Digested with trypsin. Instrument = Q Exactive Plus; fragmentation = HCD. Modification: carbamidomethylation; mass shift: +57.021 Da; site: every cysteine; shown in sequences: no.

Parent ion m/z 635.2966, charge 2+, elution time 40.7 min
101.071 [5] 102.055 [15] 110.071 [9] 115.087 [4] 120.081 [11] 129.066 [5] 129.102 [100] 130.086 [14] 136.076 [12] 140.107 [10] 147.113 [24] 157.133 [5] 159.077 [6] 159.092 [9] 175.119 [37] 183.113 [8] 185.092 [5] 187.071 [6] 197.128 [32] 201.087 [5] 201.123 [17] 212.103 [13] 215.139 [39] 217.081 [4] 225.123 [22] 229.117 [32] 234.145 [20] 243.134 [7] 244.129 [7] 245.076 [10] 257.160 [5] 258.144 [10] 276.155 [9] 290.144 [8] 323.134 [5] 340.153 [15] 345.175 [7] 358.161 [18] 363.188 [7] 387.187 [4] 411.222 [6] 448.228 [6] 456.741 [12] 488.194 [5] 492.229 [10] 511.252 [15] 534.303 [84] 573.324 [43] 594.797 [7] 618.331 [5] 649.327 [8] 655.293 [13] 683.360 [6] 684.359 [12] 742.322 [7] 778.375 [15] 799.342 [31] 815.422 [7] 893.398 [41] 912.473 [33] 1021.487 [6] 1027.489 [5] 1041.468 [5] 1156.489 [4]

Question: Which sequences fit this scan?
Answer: LDEIGSYSEEK
Chance of being right: 0.99
Other candidates: none in contention

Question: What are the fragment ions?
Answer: 102.055 imm(E); 129.102 y1-18; 130.086 y1-17; 136.076 imm(Y); 147.113 y1; 201.123 a2; 229.117 b2; 258.144 y2-18; 276.155 y2; 340.153 b3-18; 358.161 b3; 387.187 y3-18; 492.229 y4; 655.293 y5; 742.322 y6; 799.342 y7; 1041.468 y9; 1156.489 y10

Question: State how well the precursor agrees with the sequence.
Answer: Compared with the calculated m/z (635.2959), the error amounts to +1.1 ppm.

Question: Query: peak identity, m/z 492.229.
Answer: m/z 492.229 is y4: the last 4 residues (SEEK), charge 1+.